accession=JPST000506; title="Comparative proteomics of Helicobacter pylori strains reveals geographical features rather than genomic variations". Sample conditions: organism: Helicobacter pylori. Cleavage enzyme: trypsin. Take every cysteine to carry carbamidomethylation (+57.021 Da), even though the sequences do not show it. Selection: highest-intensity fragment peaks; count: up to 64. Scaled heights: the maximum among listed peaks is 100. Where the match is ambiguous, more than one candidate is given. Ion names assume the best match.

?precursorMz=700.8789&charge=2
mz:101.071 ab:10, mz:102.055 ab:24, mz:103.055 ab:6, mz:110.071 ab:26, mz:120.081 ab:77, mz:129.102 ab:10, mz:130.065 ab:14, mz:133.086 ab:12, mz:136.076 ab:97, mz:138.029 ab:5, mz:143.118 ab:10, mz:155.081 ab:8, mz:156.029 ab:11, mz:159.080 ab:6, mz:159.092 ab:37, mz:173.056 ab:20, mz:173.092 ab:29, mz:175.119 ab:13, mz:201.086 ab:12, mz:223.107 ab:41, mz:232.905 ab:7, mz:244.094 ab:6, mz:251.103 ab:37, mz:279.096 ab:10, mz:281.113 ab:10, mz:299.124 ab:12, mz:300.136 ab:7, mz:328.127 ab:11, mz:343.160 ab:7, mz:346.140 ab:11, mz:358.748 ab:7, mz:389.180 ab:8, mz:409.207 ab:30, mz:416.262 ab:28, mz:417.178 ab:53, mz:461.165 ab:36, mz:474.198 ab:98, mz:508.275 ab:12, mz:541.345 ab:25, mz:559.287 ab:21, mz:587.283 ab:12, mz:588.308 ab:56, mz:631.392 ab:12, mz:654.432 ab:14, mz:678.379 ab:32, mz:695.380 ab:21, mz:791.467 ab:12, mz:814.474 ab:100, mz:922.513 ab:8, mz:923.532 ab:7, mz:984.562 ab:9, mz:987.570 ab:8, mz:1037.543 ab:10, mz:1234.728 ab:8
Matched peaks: 101.07 Imm-Q; 120.08 Imm-F; 175.12 y1; 328.13 b3-H2O; 346.14 b3; 389.18 a4; 416.26 y3; 417.18 b4; 474.20 b5; 559.29 a6; 587.28 b6; 588.31 y5; 814.47 y7
Proposed sequence: [Gln->pyro-Glu]-QSFAGIIIGDQIR 99%
PTMs: cyclisation to pyroglutamate on the N-terminus
Molecular formula: C63H101N17O19
Mass error: -1.9 ppm
Matched intensity: 41%
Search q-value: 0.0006
Protein's organism: Helicobacter pylori
Probably co-isolated: EAYDMLGIVFDK/2 at m/z 700.84, with 201.09 b2; 409.21 y3; 508.28 y4; 678.38 y6; 791.47 y7; 922.51 y8; 1037.54 y9